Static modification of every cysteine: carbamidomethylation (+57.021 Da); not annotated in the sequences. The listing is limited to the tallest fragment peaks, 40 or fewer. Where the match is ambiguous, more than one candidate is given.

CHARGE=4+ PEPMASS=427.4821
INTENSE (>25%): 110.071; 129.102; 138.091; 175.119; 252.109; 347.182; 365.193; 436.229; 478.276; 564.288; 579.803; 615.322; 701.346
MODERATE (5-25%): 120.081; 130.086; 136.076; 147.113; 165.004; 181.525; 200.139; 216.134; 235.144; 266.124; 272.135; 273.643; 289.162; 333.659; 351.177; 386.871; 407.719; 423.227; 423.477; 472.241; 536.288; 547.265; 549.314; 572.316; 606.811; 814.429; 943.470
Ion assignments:
175.119	y1
289.162	y2
436.229	y3
564.288	y4
701.346	y5
351.177	y5++
814.429	y6
407.719	y6++
943.470	y7
472.241	y7++
536.288	y8++
579.803	y9++
386.871	y9+++
615.322	y10++
252.109	b2
365.193	b3
478.276	b4
549.314	b5
572.316	b10++
272.135	y2-NH3
547.265	y4-NH3
606.811	y10-NH3++
347.182	b3-H2O
423.227	precursor-NH3++++
216.134	int SK
266.124	int HQ
110.071	Imm-H
120.081	Imm-F
423.477	precursor-NH3++++ isotope
Proposed sequence: HNLLASKEIHQFNR
Est. probability: 0.99
Precursor mass error: -1.1 ppm | Cleavages seen: 12 of 13 | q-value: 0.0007 | Protein match: Spectrin beta chain, non-erythrocytic 1 (SPTBN1, Q01082) | Location: 1479-1492 | Protein's organism: Homo sapiens | Residues whose order the peaks leave open: H1-N2

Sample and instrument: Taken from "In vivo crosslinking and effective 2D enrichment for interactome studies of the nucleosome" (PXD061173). Species of origin: Homo sapiens. Protease for the digest: trypsin. Instrument: Orbitrap Eclipse, HCD.